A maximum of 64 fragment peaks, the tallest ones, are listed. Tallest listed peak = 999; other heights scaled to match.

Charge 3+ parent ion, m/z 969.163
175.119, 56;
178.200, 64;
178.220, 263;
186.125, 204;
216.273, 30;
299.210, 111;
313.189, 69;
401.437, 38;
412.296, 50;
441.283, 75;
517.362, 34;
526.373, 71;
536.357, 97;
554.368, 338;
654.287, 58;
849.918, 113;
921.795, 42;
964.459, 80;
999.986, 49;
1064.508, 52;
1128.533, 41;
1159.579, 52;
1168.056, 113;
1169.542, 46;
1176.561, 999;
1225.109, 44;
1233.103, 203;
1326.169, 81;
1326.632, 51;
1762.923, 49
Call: AALGKLPQQANDYLNSFNWERQVSR, probability 90%
Modified residues: none; Monoisotopic mass: 2904.4631 Da; Backbone bonds with an ion: 7 of 24; Observed mass: 2904.467 Da
Explained peaks:
| m/z | ion |
|---|---|
| 175.119 | y1 |
| 849.918 | y13++ |
| 964.459 | y15++ |
| 999.986 | y16++ |
| 1176.561 | y19++ |
| 1233.103 | y20++ |
| 313.189 | b4 |
| 441.283 | b5 |
| 554.368 | b6 |
| 1168.056 | y19-NH3++ |
| 536.357 | b6-H2O |
| 526.373 | a6 |
| 186.125 | internal GK |
| 299.210 | internal LGK |
| 412.296 | internal LGKL |
| 654.287 | internal PQQAND |

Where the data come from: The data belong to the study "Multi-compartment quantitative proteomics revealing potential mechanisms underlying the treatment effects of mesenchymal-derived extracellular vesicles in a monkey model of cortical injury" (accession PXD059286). The sample comes from Macaca mulatta. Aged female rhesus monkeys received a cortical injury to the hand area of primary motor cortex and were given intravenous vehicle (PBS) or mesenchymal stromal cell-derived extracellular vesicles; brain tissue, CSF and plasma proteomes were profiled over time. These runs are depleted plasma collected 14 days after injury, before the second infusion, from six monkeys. Protein digestion was performed with trypsin. The peptide ions were fragmented by HCD; the mass spectrometer was Orbitrap Fusion Lumos.